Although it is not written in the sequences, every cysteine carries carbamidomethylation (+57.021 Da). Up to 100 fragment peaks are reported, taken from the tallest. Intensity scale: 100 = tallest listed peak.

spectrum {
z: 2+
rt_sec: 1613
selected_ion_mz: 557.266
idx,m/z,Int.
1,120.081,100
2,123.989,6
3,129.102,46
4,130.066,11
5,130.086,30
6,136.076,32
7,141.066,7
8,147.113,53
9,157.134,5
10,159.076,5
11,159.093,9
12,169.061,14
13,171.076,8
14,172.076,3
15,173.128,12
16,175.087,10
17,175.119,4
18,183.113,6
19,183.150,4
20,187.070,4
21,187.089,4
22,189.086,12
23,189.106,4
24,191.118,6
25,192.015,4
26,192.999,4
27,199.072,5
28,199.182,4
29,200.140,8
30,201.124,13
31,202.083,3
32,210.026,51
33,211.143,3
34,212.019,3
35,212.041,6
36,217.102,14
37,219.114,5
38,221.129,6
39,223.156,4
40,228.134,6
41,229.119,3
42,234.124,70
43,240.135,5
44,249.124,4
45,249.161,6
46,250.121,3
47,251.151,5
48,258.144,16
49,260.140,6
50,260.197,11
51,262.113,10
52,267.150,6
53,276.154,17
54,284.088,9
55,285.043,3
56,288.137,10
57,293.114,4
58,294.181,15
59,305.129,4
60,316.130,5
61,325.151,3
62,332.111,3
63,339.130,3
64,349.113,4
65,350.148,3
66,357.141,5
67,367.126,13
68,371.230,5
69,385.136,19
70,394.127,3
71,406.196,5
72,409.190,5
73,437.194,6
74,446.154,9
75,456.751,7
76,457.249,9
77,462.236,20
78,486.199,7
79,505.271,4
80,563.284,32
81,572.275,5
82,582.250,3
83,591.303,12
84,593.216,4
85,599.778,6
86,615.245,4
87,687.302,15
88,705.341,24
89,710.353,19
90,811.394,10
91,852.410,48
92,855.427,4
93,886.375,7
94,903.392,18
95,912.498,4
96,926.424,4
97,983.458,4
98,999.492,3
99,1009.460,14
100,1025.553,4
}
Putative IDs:
1. NFFNSDEIK	high, 99%
Mods: none | Monoisotopic mass: 1112.5138 Da
Marked peaks:
120.081 → immonium F
129.102 → y(1)-H2O
130.086 → y(1)-NH3
147.113 → y(1)
234.124 → a(2)
260.197 → y(2)
332.111 → int(SDE)
371.230 → y(3)-H2O
409.190 → b(3)
446.154 → int(NSDE)
591.303 → y(5)
705.341 → y(6)
852.410 → y(7)
999.492 → y(8)
Looks chimeric with: EGDTFTWEK/2 at m/z 556.75, with b(2) 187.070, y(2) 276.154, y(3) 462.236, y(4) 563.284, y(5) 710.353, y(6) 811.394, y(7) 926.424

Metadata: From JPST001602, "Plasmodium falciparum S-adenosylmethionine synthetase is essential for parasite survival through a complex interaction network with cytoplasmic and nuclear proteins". Sample conditions: organism: Plasmodium falciparum; strain: NF54; extract: streptavidin pull-down of biotinylated proteins; method: nanoLC-MS/MS Orbitrap Exploris 480 DDA positive mode. The protein sample was treated with trypsin for digestion. Fragmented by HCD.